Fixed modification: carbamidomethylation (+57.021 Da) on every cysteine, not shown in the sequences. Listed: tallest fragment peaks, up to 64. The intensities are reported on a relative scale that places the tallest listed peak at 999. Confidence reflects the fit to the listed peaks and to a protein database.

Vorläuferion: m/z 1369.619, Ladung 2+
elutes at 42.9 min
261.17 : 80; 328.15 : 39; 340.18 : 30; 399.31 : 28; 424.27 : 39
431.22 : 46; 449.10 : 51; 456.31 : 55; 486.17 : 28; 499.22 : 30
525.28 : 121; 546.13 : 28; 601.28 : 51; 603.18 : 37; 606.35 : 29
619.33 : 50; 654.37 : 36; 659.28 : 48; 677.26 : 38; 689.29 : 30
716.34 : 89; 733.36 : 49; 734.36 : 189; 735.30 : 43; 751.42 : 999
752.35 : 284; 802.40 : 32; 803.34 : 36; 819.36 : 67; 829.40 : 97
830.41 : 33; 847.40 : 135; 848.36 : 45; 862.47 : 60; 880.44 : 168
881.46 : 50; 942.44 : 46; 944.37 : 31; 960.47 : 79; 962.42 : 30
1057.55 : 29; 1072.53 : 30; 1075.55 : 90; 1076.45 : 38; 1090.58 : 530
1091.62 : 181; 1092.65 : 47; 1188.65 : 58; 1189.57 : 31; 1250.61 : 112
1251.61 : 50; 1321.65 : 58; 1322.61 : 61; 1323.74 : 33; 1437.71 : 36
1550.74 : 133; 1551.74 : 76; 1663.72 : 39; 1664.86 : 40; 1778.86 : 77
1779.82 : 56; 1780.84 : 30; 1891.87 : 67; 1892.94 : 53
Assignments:
* 261.17 = y2
* 424.27 = y3
* 525.28 = y4
* 654.37 = y5
* 751.42 = y6
* 880.44 = y7
* 1090.58 = y9
* 1250.61 = y10
* 1321.65 = y11
* 1550.74 = y13
* 1663.72 = y14
* 1778.86 = y15
* 1891.87 = y16
* 431.22 = b4
* 677.26 = b6
* 847.40 = b8
* 960.47 = b9
* 1075.55 = b10
* 1188.65 = b11
* 733.36 = y6-H2O
* 862.47 = y7-H2O
* 1072.53 = y9-H2O
* 659.28 = b6-H2O
* 716.34 = b7-H2O
* 829.40 = b8-H2O
* 942.44 = b9-H2O
* 1057.55 = b10-H2O
* 819.36 = a8
* 734.36 = b7 or y6-NH3
* 752.35 = y6 isotope
* 830.41 = b8-H2O isotope
* 848.36 = b8 isotope
* 881.46 = y7 isotope
* 1076.45 = b10 isotope
* 1091.62 = y9 isotope
* 1189.57 = b11 isotope
* 1251.61 = y10 isotope
* 1551.74 = y13 isotope
* 1664.86 = y14 isotope
* 1779.82 = y15 isotope
* 1892.94 = y16 isotope
Leading candidate: LDSDMDGILDINDACPLEPETYNK, 99%
Modified residues: only the fixed ones | Formula: C115H180N28O45S2 | Cleavages seen: 15 of 23 | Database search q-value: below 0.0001 | Source protein: Thrombospondin type 3 repeat (Nmar_1527, A9A4W9) | Protein positions: 559-582 | Organism: Nitrosopumilus maritimus | Observed mass: 2737.223 Da | Order not shown by the fragments: L1-D4, M5-D6, G7-I8, N12-D13, P16-L17, N23-K24

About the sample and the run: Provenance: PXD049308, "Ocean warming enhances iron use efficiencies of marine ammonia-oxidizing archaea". The sample derives from Nitrosopumilus maritimus SCM1. Sample conditions: strain: SCM1; material: whole cells; medium: trace metal clean medium with 1 mM ammonia. Protease for the digest: trypsin. The mass spectrometer was Orbitrap Fusion. Fragment masses are of low resolution, good to about 0.5 m/z.